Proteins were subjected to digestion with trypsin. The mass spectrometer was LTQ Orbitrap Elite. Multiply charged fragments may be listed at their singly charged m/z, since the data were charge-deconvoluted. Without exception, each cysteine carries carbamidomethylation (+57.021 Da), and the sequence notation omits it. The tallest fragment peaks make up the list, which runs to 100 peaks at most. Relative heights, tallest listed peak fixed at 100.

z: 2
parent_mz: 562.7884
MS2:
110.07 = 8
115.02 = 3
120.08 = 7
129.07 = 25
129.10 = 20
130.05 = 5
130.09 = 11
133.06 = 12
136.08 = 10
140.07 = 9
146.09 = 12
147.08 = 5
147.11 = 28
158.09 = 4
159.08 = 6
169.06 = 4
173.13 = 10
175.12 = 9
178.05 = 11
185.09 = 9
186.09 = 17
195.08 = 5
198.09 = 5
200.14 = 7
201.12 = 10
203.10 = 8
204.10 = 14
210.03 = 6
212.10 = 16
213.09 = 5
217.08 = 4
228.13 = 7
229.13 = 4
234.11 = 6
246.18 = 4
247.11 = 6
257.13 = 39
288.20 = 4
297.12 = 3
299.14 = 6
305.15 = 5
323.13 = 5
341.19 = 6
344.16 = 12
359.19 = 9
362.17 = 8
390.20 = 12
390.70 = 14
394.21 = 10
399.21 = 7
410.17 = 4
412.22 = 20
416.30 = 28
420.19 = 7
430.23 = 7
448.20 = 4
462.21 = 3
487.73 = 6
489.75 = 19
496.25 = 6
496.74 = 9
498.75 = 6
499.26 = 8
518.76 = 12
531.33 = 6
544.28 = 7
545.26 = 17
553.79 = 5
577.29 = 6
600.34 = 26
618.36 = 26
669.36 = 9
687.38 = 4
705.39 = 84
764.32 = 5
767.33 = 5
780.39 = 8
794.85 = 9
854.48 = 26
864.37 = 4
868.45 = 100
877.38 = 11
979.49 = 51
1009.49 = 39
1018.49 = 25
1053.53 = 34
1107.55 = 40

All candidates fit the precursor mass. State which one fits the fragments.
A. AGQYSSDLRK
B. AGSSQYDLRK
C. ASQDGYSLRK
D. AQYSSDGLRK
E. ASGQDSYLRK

AGQYSSDLRK, choice A. The matched b and y ions number 11 for A, 6 for B, 4 for C, 3 for D and 5 for E.

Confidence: 99%
Fragment annotation: 147.11 -> y1, 416.30 -> y3, 531.33 -> y4, 618.36 -> y5, 705.39 -> y6, 868.45 -> y7, 498.75 -> y8++, 1053.53 -> y9, 129.07 -> b2, 257.13 -> b3, 420.19 -> b4, 129.10 -> y1-H2O, 130.09 -> y1-NH3, 687.38 -> y6-H2O, 979.49 -> y8-NH3, 489.75 -> y8-H2O++, 518.76 -> y9-NH3++, 229.13 -> a3, 553.79 -> prec-H2O++, 158.09 -> int(GQ-CO), 186.09 -> int(GQ), 136.08 -> imm. Y